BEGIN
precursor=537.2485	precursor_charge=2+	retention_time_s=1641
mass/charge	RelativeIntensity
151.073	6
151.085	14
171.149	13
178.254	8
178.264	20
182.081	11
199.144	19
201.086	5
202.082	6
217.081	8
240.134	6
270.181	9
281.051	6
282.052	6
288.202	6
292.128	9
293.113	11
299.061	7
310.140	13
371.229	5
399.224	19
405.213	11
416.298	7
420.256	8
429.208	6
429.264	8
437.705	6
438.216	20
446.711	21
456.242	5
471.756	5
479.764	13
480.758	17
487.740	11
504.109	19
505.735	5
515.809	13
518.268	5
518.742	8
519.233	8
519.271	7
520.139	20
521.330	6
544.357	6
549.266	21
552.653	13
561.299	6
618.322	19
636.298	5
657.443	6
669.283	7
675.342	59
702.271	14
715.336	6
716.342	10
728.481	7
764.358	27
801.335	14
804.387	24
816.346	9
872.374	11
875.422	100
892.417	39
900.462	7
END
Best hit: KEFGSSQQY
Confidence: secure
Molecular formula: C47H68N12O17
Theoretical neutral mass: 1072.4825 Da
Bond coverage: 6 of 8
Taxon: Homo sapiens
Observed mass: 1072.482 Da
Order not shown by the fragments: K1-E2, G4-S5
Interpreted peaks: b8 at 892.417 | b7 at 764.358 | b8^2+ at 446.711 | b5 at 549.266 | y2 at 310.140 | y2-NH3 at 293.113 | y1 at 182.081 | b3 at 405.213 | y2-H2O at 292.128 | y7 at 816.346 | y6 at 669.283 | b2-H2O at 240.134 | b8-H2O^2+ at 437.705 | b6 at 636.298

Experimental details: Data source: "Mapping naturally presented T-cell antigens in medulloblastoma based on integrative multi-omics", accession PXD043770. Organism: Homo sapiens. Sample conditions: material: brain tumor tissue; clinical group: medulloblastoma; extract: HLA class I immunoprecipitation (W6/32). These are peptides measured without any protease digest. The peptide ions were fragmented by CID; the mass spectrometer was Orbitrap Fusion Lumos.